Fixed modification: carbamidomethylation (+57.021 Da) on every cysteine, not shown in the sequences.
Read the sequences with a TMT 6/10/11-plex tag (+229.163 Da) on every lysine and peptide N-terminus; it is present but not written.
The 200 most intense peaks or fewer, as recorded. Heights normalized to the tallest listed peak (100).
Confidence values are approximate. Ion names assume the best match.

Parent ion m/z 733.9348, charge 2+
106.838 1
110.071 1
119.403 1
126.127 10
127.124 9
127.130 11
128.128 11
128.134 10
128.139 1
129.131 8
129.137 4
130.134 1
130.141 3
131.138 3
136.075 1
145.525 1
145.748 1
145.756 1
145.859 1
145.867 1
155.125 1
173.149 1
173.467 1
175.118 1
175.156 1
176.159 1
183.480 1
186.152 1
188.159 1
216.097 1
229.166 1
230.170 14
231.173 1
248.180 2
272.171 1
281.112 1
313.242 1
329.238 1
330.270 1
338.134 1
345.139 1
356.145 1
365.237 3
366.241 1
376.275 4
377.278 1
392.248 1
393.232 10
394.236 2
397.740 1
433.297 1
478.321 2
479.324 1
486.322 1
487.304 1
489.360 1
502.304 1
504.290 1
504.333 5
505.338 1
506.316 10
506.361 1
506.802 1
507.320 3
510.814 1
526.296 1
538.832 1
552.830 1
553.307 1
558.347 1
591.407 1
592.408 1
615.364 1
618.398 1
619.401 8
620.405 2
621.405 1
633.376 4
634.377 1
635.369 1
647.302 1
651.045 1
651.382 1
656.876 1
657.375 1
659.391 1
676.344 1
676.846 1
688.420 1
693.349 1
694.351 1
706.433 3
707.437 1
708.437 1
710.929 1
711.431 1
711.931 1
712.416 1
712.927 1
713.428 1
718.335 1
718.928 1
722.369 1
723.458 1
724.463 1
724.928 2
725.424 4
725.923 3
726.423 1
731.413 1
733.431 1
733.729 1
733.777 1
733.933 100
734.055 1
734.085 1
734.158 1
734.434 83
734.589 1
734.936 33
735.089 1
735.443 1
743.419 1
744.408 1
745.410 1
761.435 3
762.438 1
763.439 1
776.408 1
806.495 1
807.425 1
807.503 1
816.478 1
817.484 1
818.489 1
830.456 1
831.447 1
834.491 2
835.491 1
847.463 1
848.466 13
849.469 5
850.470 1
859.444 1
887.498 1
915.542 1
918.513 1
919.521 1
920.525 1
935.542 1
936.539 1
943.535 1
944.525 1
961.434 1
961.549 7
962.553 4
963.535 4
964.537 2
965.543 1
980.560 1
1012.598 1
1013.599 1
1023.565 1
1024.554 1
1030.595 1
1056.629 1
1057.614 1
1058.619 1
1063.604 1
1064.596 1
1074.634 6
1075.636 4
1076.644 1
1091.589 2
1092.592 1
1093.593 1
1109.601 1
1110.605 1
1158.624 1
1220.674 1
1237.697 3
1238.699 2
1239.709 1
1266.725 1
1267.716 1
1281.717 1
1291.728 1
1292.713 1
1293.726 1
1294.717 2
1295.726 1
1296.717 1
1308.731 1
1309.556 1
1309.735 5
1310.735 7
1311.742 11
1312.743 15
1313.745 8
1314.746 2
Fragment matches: 376.275 (y1), 504.333 (y2), 633.376 (y3), 761.435 (y4), 848.466 (y5), 961.549 (y6), 1074.634 (y7), 393.232 (b1), 506.316 (b2), 619.401 (b3), 706.433 (b4), 834.491 (b5), 963.535 (b6), 1091.589 (b7), 486.322 (y2-H2O), 487.304 (y2-NH3), 615.364 (y3-H2O), 743.419 (y4-H2O), 744.408 (y4-NH3), 830.456 (y5-H2O), 831.447 (y5-NH3), 943.535 (y6-H2O), 944.525 (y6-NH3), 1056.629 (y7-H2O), 1057.614 (y7-NH3), 688.420 (b4-H2O), 816.478 (b5-H2O), 365.237 (a1), 478.321 (a2), 591.407 (a3), 806.495 (a5), 935.542 (a6), 1063.604 (a7), 724.928 (p-H2O^2+), 725.424 (p-NH3^2+), 733.933 (p^2+), 216.097 (int. SQ), 345.139 (int. SQE), 136.075 (Y immonium), 230.170 (tag ion), 126.127 (tag reporter), 127.124 (tag reporter), 127.130 (tag reporter), 128.128 (tag reporter), 128.134 (tag reporter), 128.139 (tag reporter), 129.131 (tag reporter), 129.137 (tag reporter), 130.134 (tag reporter), 130.141 (tag reporter), 131.138 (tag reporter), 231.173 (tag ion isotope), 366.241 (a1 isotope), 377.278 (y1 isotope), 394.236 (b1 isotope), 479.324 (a2 isotope), 505.338 (y2 isotope), 507.320 (b2 isotope), 592.408 (a3 isotope), 620.405 (b3 isotope), 621.405 (b3 2nd isotope), 634.377 (y3 isotope), 707.437 (b4 isotope), 708.437 (b4 2nd isotope), 725.923 (p-NH3^2+ isotope), 726.423 (p-NH3^2+ 2nd isotope), 745.410 (y4-NH3 isotope), 762.438 (y4 isotope), 763.439 (y4 2nd isotope), 807.503 (a5 isotope), 817.484 (b5-H2O isotope), 818.489 (b5-H2O 2nd isotope), 835.491 (b5 isotope), 849.469 (y5 isotope), 850.470 (y5 2nd isotope), 936.539 (a6 isotope), 962.553 (y6 isotope), 964.537 (b6 isotope), 965.543 (b6 2nd isotope), 1058.619 (y7-NH3 isotope), 1075.636 (y7 isotope), 1076.644 (y7 2nd isotope), 1092.592 (b7 isotope), 1093.593 (b7 2nd isotope)
Suggested sequence: YLISQEQK, probability 99%
Calculated monoisotopic mass: 1465.8546 Da | Precursor error: +0.3 ppm | Protein match: Glucoamylase (CTHT_0020730, G0S3E5) | Location: 199-206

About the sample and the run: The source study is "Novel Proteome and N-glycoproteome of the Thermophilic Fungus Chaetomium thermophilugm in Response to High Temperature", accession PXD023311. Species: Thermochaetoides thermophila. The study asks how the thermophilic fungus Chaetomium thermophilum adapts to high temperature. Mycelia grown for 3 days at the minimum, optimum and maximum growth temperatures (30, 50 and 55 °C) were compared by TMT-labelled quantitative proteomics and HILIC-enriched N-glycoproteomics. Digested with trypsin. The instrument in this experiment was Q Exactive Plus; ions were fragmented by HCD.